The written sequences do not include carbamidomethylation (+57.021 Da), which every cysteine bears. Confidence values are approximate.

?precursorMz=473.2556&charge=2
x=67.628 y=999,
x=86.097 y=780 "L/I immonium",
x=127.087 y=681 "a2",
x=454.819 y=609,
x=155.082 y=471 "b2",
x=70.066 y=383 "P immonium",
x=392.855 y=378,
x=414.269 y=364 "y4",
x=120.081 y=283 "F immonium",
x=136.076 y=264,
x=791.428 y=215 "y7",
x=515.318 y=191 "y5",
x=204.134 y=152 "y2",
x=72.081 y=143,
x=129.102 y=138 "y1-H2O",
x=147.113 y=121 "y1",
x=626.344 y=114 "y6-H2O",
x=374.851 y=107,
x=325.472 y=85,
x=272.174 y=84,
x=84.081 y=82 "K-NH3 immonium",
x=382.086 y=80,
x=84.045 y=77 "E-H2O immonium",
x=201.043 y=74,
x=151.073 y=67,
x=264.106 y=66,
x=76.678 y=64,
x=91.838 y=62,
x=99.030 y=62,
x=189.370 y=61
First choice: GPFETPIGK
How sure: confident, 99%
Other contenders: none found
Formula: C44H68N10O13
Monoisotopic mass: 944.4967 Da
Error: -0.1 ppm
Intensity explained: 56%
Cleavages seen: 5 of 8
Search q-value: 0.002
Observed mass: 944.497 Da
Order taken from the database: G1-P2, F3-E4, P6-I7

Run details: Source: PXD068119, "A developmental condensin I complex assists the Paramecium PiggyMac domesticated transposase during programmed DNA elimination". Sample: Paramecium tetraurelia. The proteins were cleaved with trypsin. The spectra were recorded on timsTOF Pro 2.